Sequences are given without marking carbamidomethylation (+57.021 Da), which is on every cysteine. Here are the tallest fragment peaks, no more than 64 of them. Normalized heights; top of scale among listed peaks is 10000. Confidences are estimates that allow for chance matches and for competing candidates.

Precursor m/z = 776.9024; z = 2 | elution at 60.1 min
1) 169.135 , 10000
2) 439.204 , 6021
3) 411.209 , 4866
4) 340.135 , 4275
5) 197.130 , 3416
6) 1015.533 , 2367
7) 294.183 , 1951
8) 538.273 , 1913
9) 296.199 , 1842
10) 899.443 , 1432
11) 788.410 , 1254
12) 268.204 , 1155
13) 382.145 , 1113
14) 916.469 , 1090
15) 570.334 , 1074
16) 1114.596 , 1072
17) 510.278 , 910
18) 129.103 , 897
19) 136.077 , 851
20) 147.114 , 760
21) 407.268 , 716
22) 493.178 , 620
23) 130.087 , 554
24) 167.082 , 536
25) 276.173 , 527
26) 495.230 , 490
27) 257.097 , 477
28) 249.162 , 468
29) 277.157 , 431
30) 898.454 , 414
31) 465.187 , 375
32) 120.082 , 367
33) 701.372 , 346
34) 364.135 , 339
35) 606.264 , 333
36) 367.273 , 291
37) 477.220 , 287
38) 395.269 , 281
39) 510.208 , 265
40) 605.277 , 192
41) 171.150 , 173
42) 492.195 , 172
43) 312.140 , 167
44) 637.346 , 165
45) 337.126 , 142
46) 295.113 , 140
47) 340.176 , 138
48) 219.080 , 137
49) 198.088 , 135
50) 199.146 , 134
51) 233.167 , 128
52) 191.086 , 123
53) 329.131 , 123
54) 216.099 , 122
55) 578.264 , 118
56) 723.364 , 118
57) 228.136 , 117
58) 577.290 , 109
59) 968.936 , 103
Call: (pyro)-QMPVVVQSMYIFK
Est. probability: 0.99
Modifications: cyclisation to pyroglutamate on the N-terminus; Chemical formula: C73H113N15O18S2; Calculated monoisotopic mass: 1551.7829 Da; Precursor error: +4.7 ppm; Share of listed intensity explained: 90%; Bond coverage: 10 of 12; Species: Homo sapiens; Measured neutral mass: 1551.790 Da; Residues the ladder does not order: Q1-P3
Ions assigned:
1) 169.135 , 10000 (int PV-CO)
2) 439.204 , 6021 (b4+)
3) 411.209 , 4866 (a4+)
4) 340.135 , 4275 (b3+)
5) 197.130 , 3416 (int PV)
6) 1015.533 , 2367 (y8+)
7) 294.183 , 1951 (y2+)
8) 538.273 , 1913 (b5+)
9) 296.199 , 1842 (int PVV)
10) 899.443 , 1432 (y7-NH3+)
11) 788.410 , 1254 (y6+)
12) 268.204 , 1155 (n/a)
13) 382.145 , 1113 (int SMY)
14) 916.469 , 1090 (y7+)
15) 570.334 , 1074 (y4+)
16) 1114.596 , 1072 (y9+)
17) 510.278 , 910 (a5+)
18) 129.103 , 897 (y1-H2O+)
19) 136.077 , 851 (imm. Y)
20) 147.114 , 760 (y1+)
21) 407.268 , 716 (y3+)
22) 493.178 , 620 (n/a)
23) 130.087 , 554 (y1-NH3+)
24) 167.082 , 536 (n/a)
25) 276.173 , 527 (y2-H2O+)
26) 495.230 , 490 (int SMYI)
27) 257.097 , 477 (n/a)
28) 249.162 , 468 (n/a)
29) 277.157 , 431 (y2-NH3+)
30) 898.454 , 414 (y7-H2O+)
31) 465.187 , 375 (n/a)
32) 120.082 , 367 (imm. F)
33) 701.372 , 346 (y5+)
34) 364.135 , 339 (int SMY-H2O)
35) 606.264 , 333 (n/a)
36) 367.273 , 291 (n/a)
37) 477.220 , 287 (n/a)
38) 395.269 , 281 (int PVVV)
39) 510.208 , 265 (int QSMY)
40) 605.277 , 192 (n/a)
41) 171.150 , 173 (int VV-CO)
42) 492.195 , 172 (n/a)
43) 312.140 , 167 (a3+)
44) 637.346 , 165 (b6+)
45) 337.126 , 142 (n/a)
46) 295.113 , 140 (int MY)
47) 340.176 , 138 (n/a)
48) 219.080 , 137 (int SM)
49) 198.088 , 135 (int QS-H2O)
50) 199.146 , 134 (int VV)
51) 233.167 , 128 (n/a)
52) 191.086 , 123 (int SM-CO)
53) 329.131 , 123 (n/a)
54) 216.099 , 122 (int QS)
55) 578.264 , 118 (n/a)
56) 723.364 , 118 (n/a)
57) 228.136 , 117 (int VQ)
58) 577.290 , 109 (n/a)
59) 968.936 , 103 (n/a)

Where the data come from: The analysed material came from Homo sapiens. Fragmentation: HCD.